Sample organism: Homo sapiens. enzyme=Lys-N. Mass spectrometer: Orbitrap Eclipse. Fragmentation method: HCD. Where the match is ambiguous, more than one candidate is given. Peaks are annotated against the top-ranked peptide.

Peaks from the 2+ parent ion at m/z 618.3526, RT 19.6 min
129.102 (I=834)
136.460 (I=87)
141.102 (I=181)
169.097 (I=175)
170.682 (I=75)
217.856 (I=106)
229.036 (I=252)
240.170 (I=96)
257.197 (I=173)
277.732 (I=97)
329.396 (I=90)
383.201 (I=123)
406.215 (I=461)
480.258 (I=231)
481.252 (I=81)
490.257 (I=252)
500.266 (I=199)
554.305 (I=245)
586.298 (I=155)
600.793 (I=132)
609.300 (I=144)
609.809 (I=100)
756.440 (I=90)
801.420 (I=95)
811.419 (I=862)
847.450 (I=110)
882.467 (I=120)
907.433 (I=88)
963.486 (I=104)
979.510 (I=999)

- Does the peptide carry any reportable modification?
  No, none.

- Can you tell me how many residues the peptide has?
  It has 11 residues.

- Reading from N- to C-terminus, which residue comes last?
  N = asparagine.

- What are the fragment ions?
  y_3 383.201
y_4 480.258
y_7 811.419
y_7^2+ 406.215
y_8 882.467
y_9 979.510
y_9^2+ 490.257
y_10^2+ 554.305
b_2 257.197
b_7 756.440
b_2-NH3 240.170
internal PA-CO 141.102
internal PA 169.097

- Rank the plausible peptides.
  KKPAPPHPHLN
Match confidence: secure
Not ruled out: none in contention

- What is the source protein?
  Synapsin-3 (SYN3, O14994), residues 527 to 537.

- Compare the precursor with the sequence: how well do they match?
  Calculation gives m/z 618.3540, hence an error of -2.3 ppm.

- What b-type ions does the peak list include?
  b2 and b7.